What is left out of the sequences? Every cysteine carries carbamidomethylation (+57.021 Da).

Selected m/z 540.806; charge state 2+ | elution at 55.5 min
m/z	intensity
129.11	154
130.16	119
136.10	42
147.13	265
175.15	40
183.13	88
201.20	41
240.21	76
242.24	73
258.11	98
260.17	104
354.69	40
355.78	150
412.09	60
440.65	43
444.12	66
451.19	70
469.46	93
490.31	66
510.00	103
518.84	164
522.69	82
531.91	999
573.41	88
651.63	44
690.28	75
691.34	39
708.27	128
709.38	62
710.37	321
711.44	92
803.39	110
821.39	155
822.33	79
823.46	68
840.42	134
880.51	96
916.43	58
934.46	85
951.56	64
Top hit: (+42.01)-TGGIHEALLK (85%)
Formula: C48H81N13O15
Theoretical neutral mass: 1079.5975 Da
Cleavages seen: 8 of 9
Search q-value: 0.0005
Stretches of unproven order: E6-A7
Peak annotations:
m/z 531.91: parent-H2O++
m/z 710.37: y6+
m/z 147.13: y1+
m/z 821.39: b8+
m/z 129.11: y1-H2O+
m/z 355.78: y6++
m/z 708.27: b7+
m/z 803.39: b8-H2O+
m/z 260.17: y2+
m/z 258.11: b3+
m/z 880.51: y8+
m/z 469.46: y9++
m/z 711.44: y6+ 13C
m/z 183.13: b2-H2O+
m/z 573.41: y5+
m/z 934.46: b9+
m/z 822.33: b8+ 13C
m/z 240.21: b3-H2O+
m/z 690.28: b7-H2O+
m/z 242.24: y2-H2O+
m/z 490.31: b5-H2O+
m/z 709.38: b7+ 13C
m/z 916.43: b9-H2O+
m/z 440.65: y8++
m/z 201.20: b2+
m/z 354.69: b7++
m/z 691.34: b7-H2O+ 13C

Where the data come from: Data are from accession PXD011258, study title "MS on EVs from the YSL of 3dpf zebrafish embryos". The analysed material came from Danio rerio. Proteins were cut into peptides with trypsin. Instrument and fragmentation method: LTQ Orbitrap, HCD. Fragment masses are of low resolution, good to about 0.5 m/z.